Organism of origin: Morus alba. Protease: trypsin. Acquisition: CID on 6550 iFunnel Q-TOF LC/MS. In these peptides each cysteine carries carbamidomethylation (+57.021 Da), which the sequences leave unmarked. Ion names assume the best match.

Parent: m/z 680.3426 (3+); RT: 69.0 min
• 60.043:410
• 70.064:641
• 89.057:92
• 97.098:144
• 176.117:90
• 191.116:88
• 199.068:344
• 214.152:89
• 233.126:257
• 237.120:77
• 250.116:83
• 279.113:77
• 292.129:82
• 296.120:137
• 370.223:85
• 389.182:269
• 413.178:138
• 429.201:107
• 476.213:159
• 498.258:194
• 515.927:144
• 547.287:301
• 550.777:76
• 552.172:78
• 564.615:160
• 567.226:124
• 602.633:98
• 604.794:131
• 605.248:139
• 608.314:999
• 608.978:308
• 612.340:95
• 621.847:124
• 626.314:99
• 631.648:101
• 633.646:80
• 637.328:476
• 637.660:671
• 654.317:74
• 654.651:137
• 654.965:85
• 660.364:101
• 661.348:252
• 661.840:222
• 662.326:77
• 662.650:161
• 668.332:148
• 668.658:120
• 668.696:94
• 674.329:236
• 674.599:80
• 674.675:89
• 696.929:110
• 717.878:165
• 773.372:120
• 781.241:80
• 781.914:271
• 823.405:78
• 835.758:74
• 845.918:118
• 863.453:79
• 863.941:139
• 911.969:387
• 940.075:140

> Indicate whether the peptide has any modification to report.
Yes, the peptide has acetylation on the N-terminus.

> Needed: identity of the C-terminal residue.
Arginine, symbol R.

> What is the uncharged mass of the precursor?
A neutral mass of 2038.006 Da follows from (m/z − 1.00728) × 3.

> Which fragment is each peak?
mz,ion
498.26,y3
823.41,y6
547.29,y8^2+
604.79,y9^2+
661.35,y10^2+
717.88,y11^2+
781.91,y12^2+
863.45,y13^2+
911.97,y14^2+
608.31,y14^3+
637.33,y15^3+
605.25,b5
199.07,b2-H2O
296.12,b3-H2O
674.33,prec-H2O^3+
674.68,prec-NH3^3+
389.18,internal PYQ
476.21,internal SPYQ
60.04,Imm-S
70.06,Imm-P
637.66,y15^3+ isotope

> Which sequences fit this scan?
[+42.0106]-SSPYQILDNRPLDHWR
Posterior probability: 99%